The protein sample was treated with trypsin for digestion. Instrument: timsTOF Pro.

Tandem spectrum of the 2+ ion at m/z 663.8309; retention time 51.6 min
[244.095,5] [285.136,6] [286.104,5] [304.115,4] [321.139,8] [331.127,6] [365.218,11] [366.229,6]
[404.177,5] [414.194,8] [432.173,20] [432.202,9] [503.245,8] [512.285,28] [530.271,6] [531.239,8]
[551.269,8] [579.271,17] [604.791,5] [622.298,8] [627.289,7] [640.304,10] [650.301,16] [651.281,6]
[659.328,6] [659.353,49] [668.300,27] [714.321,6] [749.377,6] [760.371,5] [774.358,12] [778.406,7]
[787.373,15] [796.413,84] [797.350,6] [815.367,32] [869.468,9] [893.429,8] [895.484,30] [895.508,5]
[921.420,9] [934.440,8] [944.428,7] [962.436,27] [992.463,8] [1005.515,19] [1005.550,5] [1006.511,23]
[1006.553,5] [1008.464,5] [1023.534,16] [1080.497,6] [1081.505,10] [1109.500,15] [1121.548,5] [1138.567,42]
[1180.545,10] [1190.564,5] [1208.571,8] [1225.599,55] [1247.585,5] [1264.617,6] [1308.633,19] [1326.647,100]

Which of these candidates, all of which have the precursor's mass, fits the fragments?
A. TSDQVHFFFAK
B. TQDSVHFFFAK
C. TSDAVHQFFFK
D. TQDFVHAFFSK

A
Totals of matched b and y ions: 16 for A, 13 for B, 5 for C and 2 for D.

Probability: 99%
Interpreted peaks:
* 365.22 = y3
* 512.29 = y4
* 659.35 = y5
* 796.41 = y6
* 895.48 = y7
* 1023.53 = y8
* 1138.57 = y9
* 1225.60 = y10
* 304.12 = b3
* 432.17 = b4
* 531.24 = b5
* 668.30 = b6
* 815.37 = b7
* 962.44 = b8
* 1109.50 = b9
* 1180.55 = b10
* 1006.51 = y8-NH3
* 1121.55 = y9-NH3
* 1208.57 = y10-NH3
* 604.79 = y10-NH3++
* 286.10 = b3-H2O
* 651.28 = b6-NH3
* 797.35 = b7-H2O
* 944.43 = b8-H2O
* 404.18 = a4
* 503.25 = a5
* 640.30 = a6
* 787.37 = a7
* 934.44 = a8
* 1081.51 = a9
* 1326.65 = parent
* 285.14 = internal-HF
* 331.13 = internal-SDQ
* 432.20 = internal-HFF
* 579.27 = internal-HFFF